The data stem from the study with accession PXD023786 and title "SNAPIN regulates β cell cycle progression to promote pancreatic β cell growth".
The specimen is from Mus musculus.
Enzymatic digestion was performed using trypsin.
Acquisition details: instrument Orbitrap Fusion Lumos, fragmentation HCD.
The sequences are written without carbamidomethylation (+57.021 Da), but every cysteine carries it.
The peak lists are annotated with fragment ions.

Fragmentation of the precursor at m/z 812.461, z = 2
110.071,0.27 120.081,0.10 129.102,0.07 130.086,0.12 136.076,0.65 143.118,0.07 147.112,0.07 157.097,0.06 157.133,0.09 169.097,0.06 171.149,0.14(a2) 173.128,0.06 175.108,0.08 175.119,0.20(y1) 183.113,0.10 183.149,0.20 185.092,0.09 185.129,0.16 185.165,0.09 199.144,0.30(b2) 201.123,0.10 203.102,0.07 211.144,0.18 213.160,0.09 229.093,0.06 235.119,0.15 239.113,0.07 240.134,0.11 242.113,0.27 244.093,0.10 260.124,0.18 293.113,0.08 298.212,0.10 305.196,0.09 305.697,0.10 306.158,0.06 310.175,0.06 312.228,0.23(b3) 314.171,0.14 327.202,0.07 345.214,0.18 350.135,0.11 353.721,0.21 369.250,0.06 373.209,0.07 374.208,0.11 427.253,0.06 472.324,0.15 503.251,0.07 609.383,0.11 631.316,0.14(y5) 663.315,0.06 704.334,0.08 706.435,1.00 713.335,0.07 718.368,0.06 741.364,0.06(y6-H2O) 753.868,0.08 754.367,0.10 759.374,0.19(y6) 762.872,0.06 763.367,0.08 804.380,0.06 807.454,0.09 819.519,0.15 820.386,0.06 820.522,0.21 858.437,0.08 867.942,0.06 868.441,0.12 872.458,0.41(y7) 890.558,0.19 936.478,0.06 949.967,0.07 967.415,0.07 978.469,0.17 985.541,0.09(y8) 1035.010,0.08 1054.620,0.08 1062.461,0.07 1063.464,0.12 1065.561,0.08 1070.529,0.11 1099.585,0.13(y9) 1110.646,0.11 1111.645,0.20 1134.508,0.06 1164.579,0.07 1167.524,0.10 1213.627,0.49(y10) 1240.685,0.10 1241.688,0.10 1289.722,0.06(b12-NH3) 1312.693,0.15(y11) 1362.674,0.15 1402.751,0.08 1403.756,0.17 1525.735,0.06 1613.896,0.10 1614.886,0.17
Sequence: VVLVNNILQNAQE(+14.02)R
Assignment confidence: 0.80
Other possibilities: none of these (confidence 0.20)